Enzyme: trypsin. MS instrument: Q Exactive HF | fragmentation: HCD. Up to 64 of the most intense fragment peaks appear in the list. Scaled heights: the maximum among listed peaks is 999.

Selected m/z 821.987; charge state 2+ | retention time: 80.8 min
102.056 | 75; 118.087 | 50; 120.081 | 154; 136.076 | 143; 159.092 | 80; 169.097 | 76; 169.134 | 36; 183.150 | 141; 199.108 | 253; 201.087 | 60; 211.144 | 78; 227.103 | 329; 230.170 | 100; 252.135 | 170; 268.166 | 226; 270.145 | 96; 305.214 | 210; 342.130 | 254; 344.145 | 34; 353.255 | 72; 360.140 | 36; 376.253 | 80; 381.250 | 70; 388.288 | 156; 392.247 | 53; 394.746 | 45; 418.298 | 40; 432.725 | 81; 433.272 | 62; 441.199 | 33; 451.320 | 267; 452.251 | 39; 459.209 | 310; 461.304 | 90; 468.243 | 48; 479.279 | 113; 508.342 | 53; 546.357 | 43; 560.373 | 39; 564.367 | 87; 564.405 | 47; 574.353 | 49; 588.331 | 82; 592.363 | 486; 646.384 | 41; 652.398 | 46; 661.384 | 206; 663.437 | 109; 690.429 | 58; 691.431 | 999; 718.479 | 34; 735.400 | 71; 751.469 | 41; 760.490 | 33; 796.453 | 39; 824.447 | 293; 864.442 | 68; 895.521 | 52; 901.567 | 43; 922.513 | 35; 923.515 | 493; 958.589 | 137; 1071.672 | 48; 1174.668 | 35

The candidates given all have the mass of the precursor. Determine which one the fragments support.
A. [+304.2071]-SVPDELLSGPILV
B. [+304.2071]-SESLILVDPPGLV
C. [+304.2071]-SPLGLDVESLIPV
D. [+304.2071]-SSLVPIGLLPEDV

Answer: D
The counts of b and y ions that match are 2 for A, 2 for B, 2 for C and 9 for D.

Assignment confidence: very strong, 99%
Fragment assignments: 102.056: imm E | 118.087: y1 | 268.166: PIG internal | 305.214: intact tag | 342.130: PED internal | 344.145: y3-H2O | 381.250: PIGL internal | 392.247: b1 | 441.199: y4-H2O | 459.209: y4 | 479.279: b2 | 564.367: a3 | 574.353: b3-H2O | 592.363: b3 | 663.437: a4 | 691.431: b4 | 901.567: b6 | 958.589: b7 | 1071.672: b8